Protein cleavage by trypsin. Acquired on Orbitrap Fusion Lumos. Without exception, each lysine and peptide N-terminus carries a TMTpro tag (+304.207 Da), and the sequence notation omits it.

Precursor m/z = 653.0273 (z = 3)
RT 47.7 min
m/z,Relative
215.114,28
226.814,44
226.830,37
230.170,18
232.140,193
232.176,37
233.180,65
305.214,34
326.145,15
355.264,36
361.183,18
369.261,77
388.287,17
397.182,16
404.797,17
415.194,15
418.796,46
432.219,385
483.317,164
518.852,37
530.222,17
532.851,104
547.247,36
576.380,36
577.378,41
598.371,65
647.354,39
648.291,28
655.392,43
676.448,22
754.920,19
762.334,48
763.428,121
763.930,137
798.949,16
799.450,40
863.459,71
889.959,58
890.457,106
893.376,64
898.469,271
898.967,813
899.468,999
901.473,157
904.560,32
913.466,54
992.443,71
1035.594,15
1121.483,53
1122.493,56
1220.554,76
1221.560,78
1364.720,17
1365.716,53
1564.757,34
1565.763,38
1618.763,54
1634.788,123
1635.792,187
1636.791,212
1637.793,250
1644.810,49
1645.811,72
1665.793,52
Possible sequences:
* KVEVMNTDAEGR (0.99)
Modified residues: only the fixed ones | Precursor mass error: +0.3 ppm | Share of listed intensity explained: 33% | Backbone bonds with an ion: 10 of 11 | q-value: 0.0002 | Observed mass: 1956.060 Da
Fragment ions: 215.114 y2-NH3, 232.140 y2, 305.214 tag ion, 361.183 y3, 369.261 b1²⁺, 415.194 y4-NH3, 418.796 b2²⁺, 432.219 y4, 483.317 b3²⁺, 530.222 y5-NH3, 532.851 b4²⁺, 547.247 y5, 598.371 b5²⁺, 647.354 parent-NH3³⁺, 648.291 y6, 655.392 b6²⁺, 754.920 b8-NH3²⁺, 762.334 y7, 763.428 b8²⁺, 763.930 b8²⁺+i, 798.949 b9²⁺, 893.376 y8, 992.443 y9, 1121.483 y10, 1122.493 y10+i, 1220.554 y11, 1221.560 y11+i